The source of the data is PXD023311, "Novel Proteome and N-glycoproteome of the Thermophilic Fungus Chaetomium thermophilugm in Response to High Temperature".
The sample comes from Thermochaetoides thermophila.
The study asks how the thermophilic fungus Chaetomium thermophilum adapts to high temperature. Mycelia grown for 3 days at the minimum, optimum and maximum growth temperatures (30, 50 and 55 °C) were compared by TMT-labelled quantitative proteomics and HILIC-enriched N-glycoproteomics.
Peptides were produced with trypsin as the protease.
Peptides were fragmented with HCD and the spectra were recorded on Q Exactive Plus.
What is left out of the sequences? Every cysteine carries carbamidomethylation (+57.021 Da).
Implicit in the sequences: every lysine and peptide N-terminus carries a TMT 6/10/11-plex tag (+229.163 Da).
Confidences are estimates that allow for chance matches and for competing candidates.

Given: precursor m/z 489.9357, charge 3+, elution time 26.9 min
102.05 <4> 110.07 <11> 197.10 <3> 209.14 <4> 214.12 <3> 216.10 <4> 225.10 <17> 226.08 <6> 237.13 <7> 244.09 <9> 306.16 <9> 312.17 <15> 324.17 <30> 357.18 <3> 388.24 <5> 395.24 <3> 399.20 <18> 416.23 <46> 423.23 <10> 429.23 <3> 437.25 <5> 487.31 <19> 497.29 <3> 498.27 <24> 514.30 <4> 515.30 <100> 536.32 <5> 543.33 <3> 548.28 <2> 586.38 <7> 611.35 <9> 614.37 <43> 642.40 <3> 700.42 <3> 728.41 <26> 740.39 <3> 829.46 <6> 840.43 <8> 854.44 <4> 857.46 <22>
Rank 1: GEVVNEIVSHVG
Match probability: 0.99
Lower-ranked matches: none
Formula: C61[13C]4H107N16[15N]O21
Error: -5.4 ppm
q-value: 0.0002
Species: Chaetomium thermophilum
Precursor neutral mass: 1466.785 Da
Identified fragments:
* 312.17 = y3 +HVG
* 399.20 = y4 +S
* 498.27 = y5 +V
* 611.35 = y6 +I
* 740.39 = y7 +E
* 854.44 = y8 +N
* 416.23 = b2 +GE
* 515.30 = b3 +V
* 614.37 = b4 +V
* 728.41 = b5 +N
* 857.46 = b6 +E
* 497.29 = b3-H2O
* 840.43 = b6-NH3
* 388.24 = a2
* 487.31 = a3
* 586.38 = a4
* 700.42 = a5
* 829.46 = a6
* 197.10 = int SH-CO
* 209.14 = int HV-CO
* 214.12 = int VN
* 216.10 = int NE-CO
* 225.10 = int SH
* 226.08 = int NE-H2O
* 237.13 = int HV
* 244.09 = int NE
* 306.16 = int VSH-H2O
* 324.17 = int VSH
* 357.18 = int NEI
* 423.23 = int VSHV
* 429.23 = int EIVS
* 437.25 = int IVSH
* 102.05 = immonium E
* 110.07 = immonium H